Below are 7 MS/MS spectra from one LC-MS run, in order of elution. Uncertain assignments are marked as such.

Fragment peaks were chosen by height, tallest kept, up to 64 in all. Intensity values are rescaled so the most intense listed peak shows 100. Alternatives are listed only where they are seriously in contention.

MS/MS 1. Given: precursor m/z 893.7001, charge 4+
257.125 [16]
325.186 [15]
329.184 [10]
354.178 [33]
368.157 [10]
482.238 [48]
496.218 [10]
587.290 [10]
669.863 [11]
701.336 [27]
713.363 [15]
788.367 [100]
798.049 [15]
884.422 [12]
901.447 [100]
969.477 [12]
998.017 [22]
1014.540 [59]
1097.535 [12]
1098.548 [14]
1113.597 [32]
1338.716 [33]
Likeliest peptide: SQLQQQQQQPQQQPQQQSSPQVIISNNNSPR
Estimated confidence: 0.90
Modifications: none; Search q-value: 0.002; Protein match: PH domain-containing protein DDB_G0275795 (DDB_G0275795, Q1ZXL0); Measured neutral mass: 3570.771 Da; Cleavage: one end was not made by the enzyme
Labelled peaks: internal-QQ 257.125; internal-PQV 325.186; b_3 329.184; internal-QQP 354.178; internal-QQQP 482.238; y_5 587.290; y_12(2+) 669.863; y_6 701.336; b_6 713.363; y_7 788.367; y_8-17 884.422; y_8 901.447; b_8 969.477; y_9 1014.540; b_9 1097.535; b_9 iso1 1098.548; y_10 1113.597; y_12 1338.716

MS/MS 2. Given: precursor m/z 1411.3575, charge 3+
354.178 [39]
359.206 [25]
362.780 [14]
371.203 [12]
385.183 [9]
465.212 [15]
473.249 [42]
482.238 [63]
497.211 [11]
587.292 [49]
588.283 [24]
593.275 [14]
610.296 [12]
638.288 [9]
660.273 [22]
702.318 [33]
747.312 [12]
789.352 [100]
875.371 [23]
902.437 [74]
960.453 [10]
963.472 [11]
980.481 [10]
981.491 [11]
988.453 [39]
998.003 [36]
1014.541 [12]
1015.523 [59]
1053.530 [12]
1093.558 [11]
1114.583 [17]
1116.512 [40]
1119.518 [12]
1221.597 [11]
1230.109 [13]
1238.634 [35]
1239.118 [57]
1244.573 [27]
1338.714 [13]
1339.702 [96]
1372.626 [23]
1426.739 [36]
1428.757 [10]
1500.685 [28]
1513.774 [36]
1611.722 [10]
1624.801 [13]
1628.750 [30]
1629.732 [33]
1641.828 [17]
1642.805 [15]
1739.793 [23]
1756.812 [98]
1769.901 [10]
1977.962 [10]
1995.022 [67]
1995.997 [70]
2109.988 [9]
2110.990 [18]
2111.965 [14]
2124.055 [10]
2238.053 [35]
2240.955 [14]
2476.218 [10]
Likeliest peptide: HGSTNYSQLQQQQQQPQQQPQQQSSPQVIISN(+0.98)NNSPR
Estimated confidence: 0.60
Next best: HGSTNYSQLQQQQQQPQQQPQQQSSPQVIISNN(+0.98)NSPR (0.35)
Too few site-determining ions to place the modification firmly.
Protein match: PH domain-containing protein DDB_G0275795 (DDB_G0275795, Q1ZXL0); Measured neutral mass: 4231.051 Da
Labelled peaks (best match): internal-QQP 354.178; y_3 359.206; internal-QQQ 385.183; y_4 473.249; internal-QQQP 482.238; b_5 497.211; y_5 587.292; b_6 660.273; y_6 702.318; b_7 747.312; y_7 789.352; b_8 875.371; y_8 902.437; a_9 960.453; b_9 988.453; y_18(2+) 998.003; y_9 1015.523; y_19-17(2+) 1053.530; y_10 1114.583; b_10 1116.512; b_19(2+) 1119.518; y_22-17(2+) 1230.109; y_22(2+) 1238.634; b_11 1244.573; y_12 1339.702; b_12 1372.626; y_13 1426.739; b_13 1500.685; y_14 1513.774; b_14-17 1611.722; y_15-17 1624.801; b_14 1628.750; y_15 1641.828; b_15-17 1739.793; b_15 1756.812; y_16 1769.901; y_18-17 1977.962; y_18 1995.022; b_18 2109.988; b_18 iso1 2110.990; b_19 2238.053; y_22 2476.218

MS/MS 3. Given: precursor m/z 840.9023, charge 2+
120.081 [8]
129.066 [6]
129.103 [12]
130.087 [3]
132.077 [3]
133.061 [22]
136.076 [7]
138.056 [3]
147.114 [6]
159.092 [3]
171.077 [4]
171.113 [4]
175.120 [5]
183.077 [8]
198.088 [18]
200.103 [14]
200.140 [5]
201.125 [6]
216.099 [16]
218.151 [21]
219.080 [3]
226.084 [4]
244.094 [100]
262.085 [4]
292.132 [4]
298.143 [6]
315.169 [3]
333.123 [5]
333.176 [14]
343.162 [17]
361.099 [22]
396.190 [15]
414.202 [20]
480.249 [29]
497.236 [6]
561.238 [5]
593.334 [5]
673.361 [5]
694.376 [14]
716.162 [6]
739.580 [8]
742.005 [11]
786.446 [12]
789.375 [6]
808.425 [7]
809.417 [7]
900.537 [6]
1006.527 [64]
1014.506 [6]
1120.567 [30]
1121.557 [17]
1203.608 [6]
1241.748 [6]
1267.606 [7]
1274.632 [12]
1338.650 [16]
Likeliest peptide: N(+0.98)QVAM(+15.99)NPTNTIFDAK
Estimated confidence: 0.90
Next best: NQ(+0.98)VAM(+15.99)NPTNTIFDAK (0.10)
Too few site-determining ions to place the modification firmly.
Modifications: deamidation on N1 and oxidation on M5; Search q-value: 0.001; Protein match: Heat shock cognate 70 kDa protein 2 (hspE-1, Q557E0); Measured neutral mass: 1679.790 Da
Labelled peaks (best match): imm(F) 120.081; y_1-18 129.103; y_1-17 130.087; y_1 147.114; internal-VA 171.113; y_2-18 200.140; y_2-17 201.125; a_2 216.099; y_2 218.151; internal-AM(+15.99) 219.080; b_2-18 226.084; b_2 244.094; internal-M(+15.99)N 262.085; a_3 315.169; internal-AM(+15.99)N 333.123; y_3 333.176; b_3 343.162; b_4-18 396.190; b_4 414.202; y_4 480.249; b_5-64 497.236; b_5 561.238; y_5 593.334; y_6 694.376; y_7 808.425; y_9 1006.527; y_10 1120.567; y_11-64 1203.608; y_11 1267.606; y_12 1338.650

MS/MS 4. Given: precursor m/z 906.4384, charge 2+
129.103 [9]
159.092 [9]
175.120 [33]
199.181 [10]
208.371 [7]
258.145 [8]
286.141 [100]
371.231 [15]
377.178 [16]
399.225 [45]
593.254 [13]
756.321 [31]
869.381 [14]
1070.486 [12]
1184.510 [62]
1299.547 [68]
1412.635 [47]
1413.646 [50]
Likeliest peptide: GDIIIDGGNSLYTDSDR isolated at M+1
Estimated confidence: 0.99
Modifications: none; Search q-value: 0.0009; Protein match: 6-phosphogluconate dehydrogenase, decarboxylating (gnd, Q8TA03); Measured neutral mass: 1810.862 Da (M+1 peak)
Labelled peaks: y_1 175.120; a_3 258.145; b_3 286.141; a_4 371.231; y_3 377.178; b_4 399.225; y_5 593.254; y_6 756.321; y_9 1070.486; y_11 1184.510; y_12 1299.547; y_13 1412.635; y_13 iso1 1413.646

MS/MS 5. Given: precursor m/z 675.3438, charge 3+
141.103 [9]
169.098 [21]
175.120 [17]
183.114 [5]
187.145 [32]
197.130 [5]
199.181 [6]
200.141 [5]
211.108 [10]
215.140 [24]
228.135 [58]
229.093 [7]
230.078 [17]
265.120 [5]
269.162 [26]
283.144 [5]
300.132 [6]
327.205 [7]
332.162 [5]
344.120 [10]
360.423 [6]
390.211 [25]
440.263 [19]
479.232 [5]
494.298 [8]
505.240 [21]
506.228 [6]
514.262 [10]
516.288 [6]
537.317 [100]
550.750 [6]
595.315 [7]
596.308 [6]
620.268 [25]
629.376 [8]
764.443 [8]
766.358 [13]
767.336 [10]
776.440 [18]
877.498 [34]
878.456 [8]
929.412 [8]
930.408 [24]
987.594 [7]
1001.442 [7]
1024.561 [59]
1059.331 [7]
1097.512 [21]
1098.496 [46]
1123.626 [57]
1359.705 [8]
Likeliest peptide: TINNAVITVPAYFN(+0.98)DSQR
Estimated confidence: 0.98
Modifications: deamidation on N14; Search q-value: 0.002; Measured neutral mass: 2023.010 Da
Labelled peaks: y_1 175.120; a_2 187.145; b_2-18 197.130; b_2 215.140; internal-NNA 300.132; internal-PAY 332.162; y_3 390.211; internal-PAYF 479.232; y_4 505.240; b_5 514.262; b_6-18 595.315; b_6-17 596.308; y_5 620.268; y_6 767.336; y_7 930.408; y_8 1001.442; y_9 1098.496

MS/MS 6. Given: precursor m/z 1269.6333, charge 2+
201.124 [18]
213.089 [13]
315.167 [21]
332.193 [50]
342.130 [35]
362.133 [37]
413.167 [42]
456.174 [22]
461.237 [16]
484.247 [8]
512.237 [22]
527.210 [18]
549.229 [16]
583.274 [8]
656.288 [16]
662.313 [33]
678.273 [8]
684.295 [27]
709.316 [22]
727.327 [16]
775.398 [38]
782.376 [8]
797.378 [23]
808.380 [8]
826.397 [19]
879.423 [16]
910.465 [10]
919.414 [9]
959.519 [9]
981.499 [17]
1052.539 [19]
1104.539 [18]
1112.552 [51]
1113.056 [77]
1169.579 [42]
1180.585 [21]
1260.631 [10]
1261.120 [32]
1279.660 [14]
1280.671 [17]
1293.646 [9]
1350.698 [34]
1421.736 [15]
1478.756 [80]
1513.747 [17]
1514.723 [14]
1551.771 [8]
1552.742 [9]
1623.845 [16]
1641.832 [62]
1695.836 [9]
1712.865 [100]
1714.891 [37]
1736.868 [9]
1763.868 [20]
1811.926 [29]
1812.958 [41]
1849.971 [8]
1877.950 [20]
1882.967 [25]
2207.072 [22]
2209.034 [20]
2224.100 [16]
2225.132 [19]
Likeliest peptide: no reliable match
Measured neutral mass: 2537.252 Da

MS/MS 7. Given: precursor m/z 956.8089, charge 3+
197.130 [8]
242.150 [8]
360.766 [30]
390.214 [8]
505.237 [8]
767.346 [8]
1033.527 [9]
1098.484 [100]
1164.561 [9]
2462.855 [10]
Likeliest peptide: ETAETNLGGPVTDAVITVPAYFDDSQR isolated at M+2
Estimated confidence: 0.60
Next best: anything else (0.40)
Measured neutral mass: 2867.405 Da (M+2 peak)
Labelled peaks: internal-PV 197.130; y_3 390.214; y_4 505.237; y_6 767.346; y_9 1098.484

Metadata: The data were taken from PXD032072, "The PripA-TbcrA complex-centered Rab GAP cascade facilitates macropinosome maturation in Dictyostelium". Sample from Dictyostelium discoideum. Anti-GFP immunoprecipitation from cell lysates, SDS-PAGE, lane cut into three slices, in-gel trypsin digestion; Easy-nLC1000 C18 120 min gradient, Q Exactive top-15 DDA HCD. Enzymatic digestion was performed using trypsin. The instrument in this experiment was Q Exactive; ions were fragmented by HCD.